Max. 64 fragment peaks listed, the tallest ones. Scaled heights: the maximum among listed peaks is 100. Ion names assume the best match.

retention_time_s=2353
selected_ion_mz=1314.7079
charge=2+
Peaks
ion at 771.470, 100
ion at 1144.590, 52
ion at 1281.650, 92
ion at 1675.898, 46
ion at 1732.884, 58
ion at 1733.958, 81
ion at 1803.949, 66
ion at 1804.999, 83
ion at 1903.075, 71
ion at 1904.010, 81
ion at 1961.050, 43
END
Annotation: y7 = 771.470 | y12 = 1144.590 | y13 = 1281.650 | y17 = 1675.898 | y19 = 1803.949
Proposed peptide: ADGGNVLVVAGPALIHSGGGDALAELVR (tentative, 60%)

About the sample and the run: Sampled organism(s): Haloferax volcanii. Cleavage enzyme: trypsin. Instrument: LTQ Orbitrap Velos, HCD.